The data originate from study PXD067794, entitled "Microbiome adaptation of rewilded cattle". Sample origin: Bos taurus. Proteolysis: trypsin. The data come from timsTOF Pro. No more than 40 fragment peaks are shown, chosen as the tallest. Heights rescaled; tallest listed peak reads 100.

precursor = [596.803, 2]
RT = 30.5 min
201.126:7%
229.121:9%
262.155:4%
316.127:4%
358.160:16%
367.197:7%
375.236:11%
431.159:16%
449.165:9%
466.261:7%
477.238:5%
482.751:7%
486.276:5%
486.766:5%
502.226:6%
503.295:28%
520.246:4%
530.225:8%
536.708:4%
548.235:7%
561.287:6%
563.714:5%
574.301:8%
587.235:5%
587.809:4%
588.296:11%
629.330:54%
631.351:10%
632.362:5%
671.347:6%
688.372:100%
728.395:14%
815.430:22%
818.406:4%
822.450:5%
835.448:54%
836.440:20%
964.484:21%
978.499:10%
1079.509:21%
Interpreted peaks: y_2+ 262.155 | y_3+ 375.236 | y_4+ 503.295 | y_5+ 631.351 | y_6+ 688.372 | y_7+ 835.448 | y_8+ 964.484 | y_8++ 482.751 | y_9+ 1079.509 | b_2+ 229.121 | b_3+ 358.160 | y_4-NH3+ 486.276 | y_6-NH3+ 671.347 | y_7-NH3+ 818.406 | a_2+ 201.126 | prec-NH3++ 588.296 | int(DEFG) 449.165
Candidate: LDEFGQQLSR
Probability: 99%
Next best: none
Modified residues: none
Elemental formula: C51H81N15O18
Monoisotopic mass: 1191.5884 Da
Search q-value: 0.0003
Protein: Calcium-transporting ATPase (ATP2A3, A0A3Q1MTP9)
Species: Bos taurus
Measured neutral mass: 1191.591 Da
Residues the ladder does not order: S9-R10